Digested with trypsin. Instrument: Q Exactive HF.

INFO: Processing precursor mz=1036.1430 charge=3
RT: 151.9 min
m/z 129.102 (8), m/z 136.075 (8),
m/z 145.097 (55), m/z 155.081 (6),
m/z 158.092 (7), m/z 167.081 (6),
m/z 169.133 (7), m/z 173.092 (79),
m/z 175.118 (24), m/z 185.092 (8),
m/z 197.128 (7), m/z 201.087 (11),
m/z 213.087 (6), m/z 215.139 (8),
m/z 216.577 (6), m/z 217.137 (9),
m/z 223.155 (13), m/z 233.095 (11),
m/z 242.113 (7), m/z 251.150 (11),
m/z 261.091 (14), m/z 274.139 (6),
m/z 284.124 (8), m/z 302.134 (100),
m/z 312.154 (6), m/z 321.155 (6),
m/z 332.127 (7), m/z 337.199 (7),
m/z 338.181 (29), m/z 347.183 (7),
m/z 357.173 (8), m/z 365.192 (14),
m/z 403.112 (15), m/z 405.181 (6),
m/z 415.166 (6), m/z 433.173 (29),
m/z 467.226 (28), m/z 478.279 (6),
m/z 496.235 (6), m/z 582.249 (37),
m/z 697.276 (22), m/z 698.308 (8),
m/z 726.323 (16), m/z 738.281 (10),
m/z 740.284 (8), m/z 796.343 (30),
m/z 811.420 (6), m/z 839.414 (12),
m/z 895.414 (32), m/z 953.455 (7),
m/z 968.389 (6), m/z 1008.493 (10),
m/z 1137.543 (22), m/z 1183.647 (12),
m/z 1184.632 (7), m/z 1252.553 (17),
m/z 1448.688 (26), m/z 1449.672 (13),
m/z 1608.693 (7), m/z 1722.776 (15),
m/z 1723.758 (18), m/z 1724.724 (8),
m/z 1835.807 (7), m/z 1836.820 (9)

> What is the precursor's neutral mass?
From (m/z − 1.00728) × 3 we get 3105.407 Da.

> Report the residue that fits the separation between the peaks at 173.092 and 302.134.
Gap: 129.042 | Match: glutamate (E) | Residue mass: 129.043

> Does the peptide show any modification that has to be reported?
Yes, it bears carbamidomethylation on C15.

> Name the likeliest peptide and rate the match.
TAEMITEMGGIHINC(+57.02)PVDEIVVDDEYR (prob. 99%)

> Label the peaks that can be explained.
  136.075 imm. Y
  145.097 a2
  155.081 b2-H2O
  158.092 y1-NH3
  169.133 internal PV-CO
  173.092 b2
  175.118 y1
  197.128 internal PV
  201.087 internal AE
  215.139 internal IT
  223.155 internal IH-CO
  233.095 internal EM-CO
  251.150 internal IH
  261.091 internal EM
  274.139 a3
  284.124 b3-H2O
  302.134 b3
  312.154 internal PVD
  321.155 y2-NH3
  332.127 internal AEM
  338.181 y2
  365.192 internal HIN
  405.181 a4
  415.166 b4-H2O
  433.173 b4
  467.226 y3
  478.279 internal IHIN
  496.235 y8-NH3++
  582.249 y4
  697.276 y5
  796.343 y6
  895.414 y7
  1008.493 y8
  1137.543 y9
  1252.553 y10
  1448.688 y12
  1722.776 y14
  1836.820 b17-H2O

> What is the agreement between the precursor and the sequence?
Calc. m/z 1036.1437, error -0.7 ppm.

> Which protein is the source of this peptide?
Glyoxalase (elbB, B4EXM9, Proteus mirabilis), residues 159 to 185.

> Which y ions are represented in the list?
y1, y2, y3, y4, y5, y6, y7, y8, y9, y10, y12 and y14.